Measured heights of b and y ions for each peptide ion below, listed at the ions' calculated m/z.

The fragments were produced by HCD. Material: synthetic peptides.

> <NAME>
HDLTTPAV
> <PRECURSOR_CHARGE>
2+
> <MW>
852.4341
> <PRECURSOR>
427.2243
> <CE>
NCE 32
118.086:68% [y1]
189.123:13% [y2]
253.093:75% [b2]
286.176:45% [y3]
366.177:36% [b3]
467.225:19% [b4]
568.273:100% [b5]
736.362:18% [b7]

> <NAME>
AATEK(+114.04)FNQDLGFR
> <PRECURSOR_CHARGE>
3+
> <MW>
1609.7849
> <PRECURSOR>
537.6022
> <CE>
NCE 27
143.081:42% [b2]
175.119:11% [y1]
244.129:11% [b3]
246.650:5% [y4++]
322.187:10% [y2]
368.193:6% [y6++]
373.172:3% [b4]
379.209:100% [y3]
425.214:7% [y7++]
438.714:5% [b7++]
492.293:84% [y4]
498.749:5% [y8++]
502.743:2% [b8++]
560.257:3% [b9++]
607.320:95% [y5]
615.310:10% [b5]
619.817:45% [y9++]
684.339:14% [y10++]
734.863:53% [y11++]
735.378:71% [y6]
762.378:10% [b6]
770.381:9% [y12++]
849.421:22% [y7]
876.421:6% [b7]
996.490:22% [y8]
1119.506:3% [b9]
1238.628:2% [y9]

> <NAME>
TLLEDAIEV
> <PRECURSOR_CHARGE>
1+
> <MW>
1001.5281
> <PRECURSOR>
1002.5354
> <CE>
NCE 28
215.139:29% [b2]
328.223:18% [b3]
457.266:18% [b4]
572.293:21% [b5]
643.330:100% [b6]
756.414:35% [b7]
885.456:15% [b8]

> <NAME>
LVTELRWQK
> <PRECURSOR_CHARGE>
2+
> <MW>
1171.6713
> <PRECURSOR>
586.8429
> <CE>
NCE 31
147.113:8% [y1]
213.160:22% [b2]
275.171:1% [y2]
314.207:4% [b3]
443.250:2% [b4]
461.251:3% [y3]
480.767:33% [y7++]
530.301:16% [y8++]
617.352:6% [y4]
712.435:6% [b6]
730.436:16% [y5]
859.478:15% [y6]
898.515:4% [b7]
960.526:100% [y7]
1026.573:7% [b8]
1059.595:7% [y8]

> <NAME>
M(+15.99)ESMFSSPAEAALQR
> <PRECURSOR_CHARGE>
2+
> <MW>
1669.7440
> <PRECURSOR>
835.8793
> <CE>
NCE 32
175.119:12% [y1]
277.085:62% [b2]
303.178:9% [y2]
364.117:50% [b3]
416.262:7% [y3]
428.238:5% [y8++]
487.299:10% [y4]
495.158:11% [b4]
558.336:20% [y5]
642.226:5% [b5]
687.378:8% [y6]
758.416:6% [y7]
855.468:100% [y8]
942.500:55% [y9]
1029.532:93% [y10]
1176.601:65% [y11]
1307.641:26% [y12]
1394.673:30% [y13]
1523.716:3% [y14]

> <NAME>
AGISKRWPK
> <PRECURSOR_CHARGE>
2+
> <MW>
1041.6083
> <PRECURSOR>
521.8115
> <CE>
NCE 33
129.066:5% [b2]
147.113:19% [y1]
242.150:7% [b3]
244.166:78% [y2]
329.182:5% [b4]
357.724:3% [y5++]
401.240:33% [y6++]
430.245:9% [y3]
457.782:38% [y7++]
486.293:46% [y8++]
586.346:23% [y4]
613.378:21% [b6]
714.441:22% [y5]
799.457:14% [b7]
801.473:100% [y6]
896.510:3% [b8]
971.578:6% [y8]

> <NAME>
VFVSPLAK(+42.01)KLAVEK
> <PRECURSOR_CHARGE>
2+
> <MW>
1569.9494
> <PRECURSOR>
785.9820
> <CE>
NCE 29
147.113:12% [y1]
247.144:100% [b2]
276.155:18% [y2]
346.213:32% [b3]
375.224:9% [y3]
433.245:18% [b4]
446.261:8% [y4]
559.345:10% [y5]
569.863:97% [y10++]
613.379:93% [y11++]
662.914:57% [y12++]
687.440:10% [y6]
736.448:31% [y13++]
857.545:13% [y7]
884.524:3% [b8]
928.583:15% [y8]
1041.667:5% [y9]
1138.719:97% [y10]
1196.740:5% [b11]
1225.751:58% [y11]
1295.809:4% [b12]
1324.820:24% [y12]